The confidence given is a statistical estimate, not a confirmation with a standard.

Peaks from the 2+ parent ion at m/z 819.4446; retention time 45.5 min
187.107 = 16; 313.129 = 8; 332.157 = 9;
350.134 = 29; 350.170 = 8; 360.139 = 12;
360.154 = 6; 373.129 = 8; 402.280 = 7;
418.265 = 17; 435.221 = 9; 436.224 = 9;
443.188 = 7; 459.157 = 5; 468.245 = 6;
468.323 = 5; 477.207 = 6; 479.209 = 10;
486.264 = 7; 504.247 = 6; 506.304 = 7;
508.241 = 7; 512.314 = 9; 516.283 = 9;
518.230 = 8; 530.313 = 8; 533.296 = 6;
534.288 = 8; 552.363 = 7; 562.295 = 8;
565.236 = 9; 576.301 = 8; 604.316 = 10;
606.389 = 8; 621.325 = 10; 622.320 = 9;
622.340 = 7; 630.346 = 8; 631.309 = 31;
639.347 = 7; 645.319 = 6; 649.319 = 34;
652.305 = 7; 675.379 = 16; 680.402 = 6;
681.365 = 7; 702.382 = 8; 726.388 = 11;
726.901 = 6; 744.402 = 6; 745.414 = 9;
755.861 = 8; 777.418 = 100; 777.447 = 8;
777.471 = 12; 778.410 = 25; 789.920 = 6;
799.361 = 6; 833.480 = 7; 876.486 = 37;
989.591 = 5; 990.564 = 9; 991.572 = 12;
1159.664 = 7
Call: SVYEGLLVPFDTGLK 99%
PTMs: none
Precursor error: +2.1 ppm
Matched intensity: 47%
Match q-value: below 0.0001
Source protein: enoyl-CoA hydratase (fadB, Q578S1)
Organism: Brucella abortus
Neutral mass: 1636.875 Da
Ions assigned:
| m/z | ion |
|---|---|
| 187.107 | b2 |
| 332.157 | b3-18 |
| 350.134 | YEG internal |
| 350.170 | b3 |
| 360.154 | PFD internal |
| 418.265 | y4 |
| 479.209 | b4 |
| 518.230 | b5-18 |
| 533.296 | y5 |
| 621.325 | a6 |
| 631.309 | b6-18 |
| 649.319 | b6 |
| 726.388 | y13^2 |
| 744.402 | b7-18 |
| 777.418 | y7 |
| 876.486 | y8 |
| 1159.664 | y11 |

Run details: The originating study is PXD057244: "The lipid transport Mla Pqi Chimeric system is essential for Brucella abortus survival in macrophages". Source organism: Brucella abortus. Digestion of the proteins employed trypsin. Instrument: timsTOF Pro.